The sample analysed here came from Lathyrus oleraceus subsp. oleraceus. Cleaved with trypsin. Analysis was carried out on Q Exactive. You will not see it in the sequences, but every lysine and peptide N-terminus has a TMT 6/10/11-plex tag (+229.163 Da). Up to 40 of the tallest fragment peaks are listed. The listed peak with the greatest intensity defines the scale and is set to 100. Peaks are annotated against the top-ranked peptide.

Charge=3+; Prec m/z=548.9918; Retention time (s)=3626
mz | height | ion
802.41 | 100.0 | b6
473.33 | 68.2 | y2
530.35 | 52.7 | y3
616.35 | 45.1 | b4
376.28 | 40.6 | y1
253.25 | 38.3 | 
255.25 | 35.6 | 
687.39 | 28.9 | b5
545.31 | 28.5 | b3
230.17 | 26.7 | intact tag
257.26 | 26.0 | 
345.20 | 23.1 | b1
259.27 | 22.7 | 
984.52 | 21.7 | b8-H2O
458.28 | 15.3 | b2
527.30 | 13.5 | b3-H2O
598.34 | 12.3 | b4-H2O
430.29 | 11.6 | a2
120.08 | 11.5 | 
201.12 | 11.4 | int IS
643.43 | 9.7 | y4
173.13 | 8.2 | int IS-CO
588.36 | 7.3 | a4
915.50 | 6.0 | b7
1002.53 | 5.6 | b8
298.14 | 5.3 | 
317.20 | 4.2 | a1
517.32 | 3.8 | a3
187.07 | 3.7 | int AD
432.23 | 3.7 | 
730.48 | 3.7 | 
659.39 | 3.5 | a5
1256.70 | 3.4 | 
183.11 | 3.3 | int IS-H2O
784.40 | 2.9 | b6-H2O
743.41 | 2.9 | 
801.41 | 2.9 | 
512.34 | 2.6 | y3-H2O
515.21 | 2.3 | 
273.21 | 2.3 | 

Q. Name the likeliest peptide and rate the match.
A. DISAADLSLGPK
Reliability: very strong

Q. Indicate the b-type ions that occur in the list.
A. b1, b2, b3, b4, b5, b6, b7 and b8.

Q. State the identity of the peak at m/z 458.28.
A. Peak m/z 458.28 -> b2: the first 2 residues (DI), charge 1+.

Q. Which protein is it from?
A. Glutathione S-transferase dhar3 (KIW84_053562, A0A9D4WTA4, Pisum sativum), residues 197 to 208.